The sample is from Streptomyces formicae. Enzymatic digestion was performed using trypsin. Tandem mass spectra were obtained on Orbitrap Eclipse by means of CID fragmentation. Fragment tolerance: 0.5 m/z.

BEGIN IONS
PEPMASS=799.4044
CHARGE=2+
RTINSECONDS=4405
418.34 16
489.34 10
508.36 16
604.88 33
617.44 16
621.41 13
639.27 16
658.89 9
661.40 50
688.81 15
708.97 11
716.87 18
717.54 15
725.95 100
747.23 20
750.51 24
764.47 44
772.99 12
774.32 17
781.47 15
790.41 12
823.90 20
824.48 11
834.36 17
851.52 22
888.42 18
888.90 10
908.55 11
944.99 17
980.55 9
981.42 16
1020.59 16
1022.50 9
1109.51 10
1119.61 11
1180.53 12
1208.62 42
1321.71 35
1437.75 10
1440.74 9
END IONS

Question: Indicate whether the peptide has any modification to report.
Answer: Yes - a TMTpro tag on the N-terminus.

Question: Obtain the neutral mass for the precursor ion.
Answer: The value is 1596.794 Da, the product of (m/z − 1.00728) and 2.

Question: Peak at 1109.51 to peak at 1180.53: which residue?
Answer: gap=71.02; residue=alanine (A); residue mass=71.04

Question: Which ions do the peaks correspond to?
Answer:
ion	m/z
y8	747.23
y9 +S	834.36
y10 +F	981.42
y11 +Q	1109.51
y12 +A	1180.53
b1 +[+304.2071]-L	418.34
b2 +A	489.34
b3 +Q	617.44
b4 +F	764.47
b5 +S	851.52
b6 +G	908.55
b8 +GG	1022.50
b10 +GE	1208.62
b11 +L	1321.71
parent-H2O²⁺	790.41

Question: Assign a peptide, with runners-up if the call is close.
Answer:
1) [+304.2071]-LAQFSGGGGELEE	0.99